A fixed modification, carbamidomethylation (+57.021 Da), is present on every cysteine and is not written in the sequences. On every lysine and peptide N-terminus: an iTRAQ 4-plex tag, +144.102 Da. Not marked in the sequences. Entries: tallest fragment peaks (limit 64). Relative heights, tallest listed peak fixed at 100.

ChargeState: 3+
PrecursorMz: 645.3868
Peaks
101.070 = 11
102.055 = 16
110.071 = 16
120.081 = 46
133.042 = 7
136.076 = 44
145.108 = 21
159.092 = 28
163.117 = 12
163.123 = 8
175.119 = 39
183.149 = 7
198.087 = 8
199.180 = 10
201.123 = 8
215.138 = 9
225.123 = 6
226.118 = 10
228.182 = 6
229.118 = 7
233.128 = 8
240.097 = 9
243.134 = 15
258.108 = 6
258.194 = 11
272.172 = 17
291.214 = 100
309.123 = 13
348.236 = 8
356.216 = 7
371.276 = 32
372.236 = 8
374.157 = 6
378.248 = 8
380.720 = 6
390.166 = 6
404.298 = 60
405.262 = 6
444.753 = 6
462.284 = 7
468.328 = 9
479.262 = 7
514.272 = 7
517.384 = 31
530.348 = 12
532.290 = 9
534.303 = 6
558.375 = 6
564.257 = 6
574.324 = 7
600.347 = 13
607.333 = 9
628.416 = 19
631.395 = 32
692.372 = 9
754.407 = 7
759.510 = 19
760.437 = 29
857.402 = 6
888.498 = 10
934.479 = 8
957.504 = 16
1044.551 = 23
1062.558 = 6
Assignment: LLPYEQSSLLELIK 99%
Share of listed intensity explained: 56% | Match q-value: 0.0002 | Protein match: WASH complex subunit 4 (Washc4, Q3UMB9) | Protein positions: 68-81 | Protein's organism: Mus musculus | Measured neutral mass: 1933.139 Da | Order taken from the database: L10-E11
Fragment annotation: y1 291.214, y2 404.298, imm Y 136.076, b4 631.395, b2 371.276, y3 517.384, b5 760.437, b8-H2O 1044.551, cleaved tag 145.108, y5 759.510, y4-H2O 628.416, imm E 102.055, int. LE 243.134, b1 258.194, imm Q 101.070, b6 888.498, int. EQ-H2O 240.097, int. LE-CO 215.138, b3 468.328, int. SL 201.123, int. LLE 356.216, b8 1062.558, int. PYE 390.166, int. LE-H2O 225.123, int. EQ 258.108

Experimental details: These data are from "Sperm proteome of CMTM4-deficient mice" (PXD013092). Derived from Mus musculus. Sample details: material: sperm; itraq mix: Cmtm4 knockout and wild type. Enzymatic digestion was performed using trypsin. The instrument in this experiment was Q Exactive.